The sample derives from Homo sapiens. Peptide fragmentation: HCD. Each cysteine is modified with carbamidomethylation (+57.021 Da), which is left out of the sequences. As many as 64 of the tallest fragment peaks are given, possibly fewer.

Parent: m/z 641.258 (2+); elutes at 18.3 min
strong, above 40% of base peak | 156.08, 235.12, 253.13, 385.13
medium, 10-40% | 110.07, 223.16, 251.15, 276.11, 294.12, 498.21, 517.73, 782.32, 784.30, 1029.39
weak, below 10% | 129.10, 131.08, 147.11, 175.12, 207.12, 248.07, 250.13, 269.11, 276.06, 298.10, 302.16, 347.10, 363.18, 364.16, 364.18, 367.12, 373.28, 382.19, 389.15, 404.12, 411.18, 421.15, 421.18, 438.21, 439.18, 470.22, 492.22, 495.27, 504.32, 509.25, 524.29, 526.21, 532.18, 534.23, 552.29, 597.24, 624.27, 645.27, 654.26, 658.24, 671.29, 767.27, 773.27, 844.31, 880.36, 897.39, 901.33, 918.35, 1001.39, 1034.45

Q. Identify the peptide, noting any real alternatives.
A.
  SCHLCDAGQPH (confidence 99%)

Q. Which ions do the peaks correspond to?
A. 156.08: y(1)+, 253.13: y(2)+, 438.21: y(4)+, 509.25: y(5)+, 624.27: y(6)+, 784.30: y(7)+, 897.39: y(8)+, 1034.45: y(9)+, 517.73: y(9)++, 248.07: b(2)+, 385.13: b(3)+, 498.21: b(4)+, 658.24: b(5)+, 773.27: b(6)+, 844.31: b(7)+, 901.33: b(8)+, 1029.39: b(9)+, 235.12: y(2)-H2O+, 363.18: y(3)-H2O+, 364.16: y(3)-NH3+, 421.18: y(4)-NH3+, 492.22: y(5)-NH3+, 767.27: y(7)-NH3+, 880.36: y(8)-NH3+, 367.12: b(3)-H2O+, 470.22: a(4)+, 1001.39: a(9)+, 223.16: internal HL-CO, 251.15: internal HL, 276.06: internal CD, 298.10: internal CH, 347.10: internal CDA, 389.15: internal LCD, 404.12: internal CDAG, 411.18: internal CHL, 526.21: internal HLCD, 110.07: Imm-H

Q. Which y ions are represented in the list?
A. y1, y2, y4, y5, y6, y7, y8 and y9.

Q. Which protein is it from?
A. Laminin subunit gamma-1 (LAMC1, P11047), residues 88 to 98.

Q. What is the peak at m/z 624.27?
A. m/z 624.27 is identified as y(6)+, representing the last 6 residues (DAGQPH), charge 1+.

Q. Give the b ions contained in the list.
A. b2, b3, b4, b5, b6, b7, b8 and b9.